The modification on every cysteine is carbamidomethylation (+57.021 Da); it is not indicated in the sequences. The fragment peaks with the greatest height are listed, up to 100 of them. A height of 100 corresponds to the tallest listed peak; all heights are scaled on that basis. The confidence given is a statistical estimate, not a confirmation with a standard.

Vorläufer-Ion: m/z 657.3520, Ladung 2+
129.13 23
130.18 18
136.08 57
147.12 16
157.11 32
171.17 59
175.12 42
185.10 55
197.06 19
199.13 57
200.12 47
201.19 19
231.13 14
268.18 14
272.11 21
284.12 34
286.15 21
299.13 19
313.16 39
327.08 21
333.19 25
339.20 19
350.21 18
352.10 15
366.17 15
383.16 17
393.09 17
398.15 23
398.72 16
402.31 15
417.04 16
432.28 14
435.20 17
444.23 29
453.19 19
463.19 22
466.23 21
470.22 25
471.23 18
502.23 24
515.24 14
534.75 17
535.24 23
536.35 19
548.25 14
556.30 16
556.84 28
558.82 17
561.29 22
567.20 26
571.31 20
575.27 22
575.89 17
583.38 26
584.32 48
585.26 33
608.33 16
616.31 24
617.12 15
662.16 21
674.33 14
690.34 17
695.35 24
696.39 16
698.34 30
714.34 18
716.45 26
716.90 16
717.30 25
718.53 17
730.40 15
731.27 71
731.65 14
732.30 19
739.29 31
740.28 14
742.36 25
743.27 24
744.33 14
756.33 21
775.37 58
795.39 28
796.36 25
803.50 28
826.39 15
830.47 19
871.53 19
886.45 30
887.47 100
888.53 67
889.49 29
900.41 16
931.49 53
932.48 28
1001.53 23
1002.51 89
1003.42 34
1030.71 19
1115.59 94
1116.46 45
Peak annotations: 175.12 is y1 +R, 333.19 is y3 +AS, 470.22 is y4 +H, 584.32 is y5 +N, 731.27 is y6 +F, 366.17 is y6++, 830.47 is y7 +V, 887.47 is y8 +G, 444.23 is y8++, 1002.51 is y9 +D, 1115.59 is y10 +L, 199.13 is b2 +VV, 583.38 is b6, 730.40 is b7 +F, 157.11 is y1-H2O, 714.34 is y6-NH3, 466.23 is b5-H2O, 171.17 is a2, 284.12 is a3, 888.53 is y8 13C, 1003.42 is y9 13C, 1116.46 is y10 13C
Proposed peptide: VVLDGVFNHASR
ID confidence: 0.99
PTMs: none
Calculated monoisotopic mass: 1312.6888 Da
Matched intensity: 35%
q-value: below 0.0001
Organism: Trichodesmium erythraeum
Neutral mass: 1312.689 Da
Stretches of unproven order: A10-S11

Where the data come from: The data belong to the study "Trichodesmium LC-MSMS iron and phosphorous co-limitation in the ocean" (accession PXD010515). Source species: Trichodesmium erythraeum IMS101. Proteins were subjected to digestion with trypsin. Instrument: Orbitrap Fusion. The fragment scans are low resolution (about ±0.5 m/z).